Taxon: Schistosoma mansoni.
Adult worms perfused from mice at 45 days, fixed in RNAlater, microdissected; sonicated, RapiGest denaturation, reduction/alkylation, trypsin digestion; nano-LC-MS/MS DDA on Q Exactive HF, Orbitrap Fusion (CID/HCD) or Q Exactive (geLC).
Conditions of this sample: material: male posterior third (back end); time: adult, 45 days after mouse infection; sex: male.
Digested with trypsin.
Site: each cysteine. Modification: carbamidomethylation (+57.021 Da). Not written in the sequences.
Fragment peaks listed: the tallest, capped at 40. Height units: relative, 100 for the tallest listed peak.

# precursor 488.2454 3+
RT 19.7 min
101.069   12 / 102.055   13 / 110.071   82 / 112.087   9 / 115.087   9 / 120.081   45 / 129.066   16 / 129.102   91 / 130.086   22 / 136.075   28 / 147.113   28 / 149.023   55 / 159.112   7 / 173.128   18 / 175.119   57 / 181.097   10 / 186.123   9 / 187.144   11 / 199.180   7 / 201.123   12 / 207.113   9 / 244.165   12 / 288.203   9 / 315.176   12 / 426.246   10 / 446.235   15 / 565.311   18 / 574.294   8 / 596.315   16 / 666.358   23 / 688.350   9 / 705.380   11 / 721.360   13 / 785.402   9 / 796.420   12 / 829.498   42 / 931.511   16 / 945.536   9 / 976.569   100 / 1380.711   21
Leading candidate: LRDM[Oxidation]QHTNYLR - 90%
Elemental formula: C61H99N21O19S | Calculated mass: 1461.7147 Da | Precursor mass error: -0.2 ppm | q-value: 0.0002 | Order not shown by the fragments: L1-H6, N8-Y9
Peak assignments: 110.071 = imm H, 112.087 = imm R-NH3, 136.075 = imm Y, 175.119 = y1, 288.203 = y2, 565.311 = y4, 596.315 = b5-CH4SO, 666.358 = y5, 785.402 = y6-H2O